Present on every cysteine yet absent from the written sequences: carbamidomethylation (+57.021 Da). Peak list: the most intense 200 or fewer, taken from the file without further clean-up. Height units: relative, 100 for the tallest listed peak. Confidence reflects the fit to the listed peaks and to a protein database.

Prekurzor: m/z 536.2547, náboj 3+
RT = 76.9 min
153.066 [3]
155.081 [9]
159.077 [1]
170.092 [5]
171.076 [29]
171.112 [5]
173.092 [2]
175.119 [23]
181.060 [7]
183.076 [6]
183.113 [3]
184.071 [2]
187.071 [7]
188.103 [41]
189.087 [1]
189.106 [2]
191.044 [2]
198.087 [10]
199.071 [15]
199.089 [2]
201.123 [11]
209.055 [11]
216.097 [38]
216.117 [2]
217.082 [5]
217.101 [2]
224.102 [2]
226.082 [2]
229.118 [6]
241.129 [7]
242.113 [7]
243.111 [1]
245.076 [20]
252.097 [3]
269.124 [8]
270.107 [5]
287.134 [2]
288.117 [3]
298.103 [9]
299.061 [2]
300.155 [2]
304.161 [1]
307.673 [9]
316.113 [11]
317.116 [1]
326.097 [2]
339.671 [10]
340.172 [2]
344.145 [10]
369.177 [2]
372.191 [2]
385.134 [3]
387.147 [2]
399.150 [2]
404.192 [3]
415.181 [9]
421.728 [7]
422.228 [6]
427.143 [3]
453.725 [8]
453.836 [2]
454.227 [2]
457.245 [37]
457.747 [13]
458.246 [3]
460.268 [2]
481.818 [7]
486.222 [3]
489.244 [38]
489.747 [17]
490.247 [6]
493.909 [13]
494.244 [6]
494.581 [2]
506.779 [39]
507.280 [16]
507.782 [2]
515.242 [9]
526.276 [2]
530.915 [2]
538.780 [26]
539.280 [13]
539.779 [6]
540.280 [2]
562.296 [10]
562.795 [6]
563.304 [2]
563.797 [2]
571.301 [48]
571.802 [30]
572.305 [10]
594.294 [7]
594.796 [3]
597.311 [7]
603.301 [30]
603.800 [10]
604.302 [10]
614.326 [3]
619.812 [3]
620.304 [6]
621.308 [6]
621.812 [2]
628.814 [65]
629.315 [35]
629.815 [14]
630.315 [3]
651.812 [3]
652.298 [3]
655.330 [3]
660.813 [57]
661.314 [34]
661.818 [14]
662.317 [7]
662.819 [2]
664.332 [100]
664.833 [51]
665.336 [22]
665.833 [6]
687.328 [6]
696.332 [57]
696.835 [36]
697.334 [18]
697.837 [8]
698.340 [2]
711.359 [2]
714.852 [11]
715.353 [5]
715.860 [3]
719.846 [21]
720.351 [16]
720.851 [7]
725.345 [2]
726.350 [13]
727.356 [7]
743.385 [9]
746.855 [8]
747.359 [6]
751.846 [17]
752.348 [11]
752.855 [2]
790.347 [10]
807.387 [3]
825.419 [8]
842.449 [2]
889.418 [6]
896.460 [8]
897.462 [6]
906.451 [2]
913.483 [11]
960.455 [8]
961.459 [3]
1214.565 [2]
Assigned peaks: 175.119 = y1 +R, 304.161 = y2 +E, 339.671 = y5^2+ +AM[+15.9949]R, 404.192 = y6^2+ +E, 906.451 = y7 +V, 453.725 = y7^2+, 489.244 = y8^2+ +A, 538.780 = y9^2+ +V, 603.301 = y10^2+ +E, 660.813 = y11^2+ +D, 696.332 = y12^2+ +A, 746.855 = y13^2+ +T, 216.097 = b2 +NT, 287.134 = b3 +A, 652.298 = b12^2+, 307.673 = y5-64^2+, 790.347 = y6-17, 372.191 = y6-64^2+, 842.449 = y7-64, 889.418 = y7-17, 421.728 = y7-64^2+, 913.483 = y8-64, 960.455 = y8-17, 457.245 = y8-64^2+, 506.779 = y9-64^2+, 571.301 = y10-64^2+, 594.294 = y10-18^2+, 628.814 = y11-64^2+, 651.812 = y11-18^2+, 664.332 = y12-64^2+, 687.328 = y12-18^2+, 714.852 = y13-64^2+, 198.087 = b2-18, 199.071 = b2-17, 269.124 = b3-18, 270.107 = b3-17, 385.134 = b4-17, 188.103 = a2, 288.117 = internal TAD, 298.103 = internal ADE-18, 300.155 = internal EVA, 316.113 = internal ADE, 344.145 = internal DEV, 415.181 = internal ADEV, 189.106 = a2 13C, 199.089 = b2-18 13C, 217.101 = b2 13C, 317.116 = internal ADE 13C, 340.172 = y5^2+ 13C, 422.228 = y7-64^2+ 13C, 454.227 = y7^2+ 13C, 457.747 = y8-64^2+ 13C, 458.246 = y8-64^2+ 13C2, 489.747 = y8^2+ 13C, 490.247 = y8^2+ 13C2, 507.280 = y9-64^2+ 13C, 507.782 = y9-64^2+ 13C2, 539.280 = y9^2+ 13C, 539.779 = y9^2+ 13C2, 540.280 = y9^2+ 13C3, 571.802 = y10-64^2+ 13C, 572.305 = y10-64^2+ 13C2, 594.796 = y10-18^2+ 13C, 603.800 = y10^2+ 13C, 604.302 = y10^2+ 13C2, 629.315 = y11-64^2+ 13C, 629.815 = y11-64^2+ 13C2, 630.315 = y11-64^2+ 13C3, 661.314 = y11^2+ 13C, 661.818 = y11^2+ 13C2, 662.317 = y11^2+ 13C3, 664.833 = y12-64^2+ 13C, 665.336 = y12-64^2+ 13C2, 665.833 = y12-64^2+ 13C3, 696.835 = y12^2+ 13C, 697.334 = y12^2+ 13C2, 697.837 = y12^2+ 13C3, 715.353 = y13-64^2+ 13C, 715.860 = y13-64^2+ 13C2, 747.359 = y13^2+ 13C, 961.459 = y8-17 13C
ID: NTADEVAVEAM[+15.9949]RER [secure]
Modified residues: oxidation on M11 | Elemental formula: C63H107N21O26S | Monoisotopic mass: 1605.7417 Da | Mass error: +0.4 ppm | Cleavages seen: 11 of 13 | Neutral mass: 1605.742 Da | Residues the ladder does not order: A10-R12

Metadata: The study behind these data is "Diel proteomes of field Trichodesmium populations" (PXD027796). The sample: organism: Trichodesmium; material: colonies of mixed morphology; setting: open ocean surface, subtropical Atlantic; extract: SDS protein extract, tryptic digest. The protease used was trypsin. Instrument: Q Exactive HF.